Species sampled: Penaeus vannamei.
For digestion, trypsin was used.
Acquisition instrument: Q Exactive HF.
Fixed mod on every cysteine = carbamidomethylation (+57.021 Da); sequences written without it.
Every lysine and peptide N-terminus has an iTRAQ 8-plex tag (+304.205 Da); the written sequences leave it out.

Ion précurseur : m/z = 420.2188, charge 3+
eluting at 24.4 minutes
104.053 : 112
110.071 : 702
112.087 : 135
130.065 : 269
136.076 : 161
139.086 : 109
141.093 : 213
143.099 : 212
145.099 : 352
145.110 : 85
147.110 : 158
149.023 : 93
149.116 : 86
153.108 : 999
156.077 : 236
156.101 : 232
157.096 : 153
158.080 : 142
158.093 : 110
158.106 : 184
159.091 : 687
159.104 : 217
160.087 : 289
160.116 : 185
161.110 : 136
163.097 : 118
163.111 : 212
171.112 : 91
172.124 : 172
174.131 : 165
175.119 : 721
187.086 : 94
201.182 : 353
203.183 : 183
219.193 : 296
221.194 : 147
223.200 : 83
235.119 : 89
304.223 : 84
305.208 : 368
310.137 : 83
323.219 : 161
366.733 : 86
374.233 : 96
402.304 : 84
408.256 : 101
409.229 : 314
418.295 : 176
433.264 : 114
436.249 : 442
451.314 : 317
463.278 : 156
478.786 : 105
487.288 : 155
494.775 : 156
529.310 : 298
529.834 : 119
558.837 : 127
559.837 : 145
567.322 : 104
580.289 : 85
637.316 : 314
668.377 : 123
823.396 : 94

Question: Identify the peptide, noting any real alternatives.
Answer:
1. MWGGNPHR [secure, 98%]

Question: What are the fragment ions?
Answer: 104.053 = imm M, 110.071 = imm H, 112.087 = imm R-NH3, 158.093 = y1-NH3, 159.091 = imm W, 175.119 = y1, 408.256 = a1, 409.229 = y3, 436.249 = b1, 580.289 = y5, 637.316 = y6, 823.396 = y7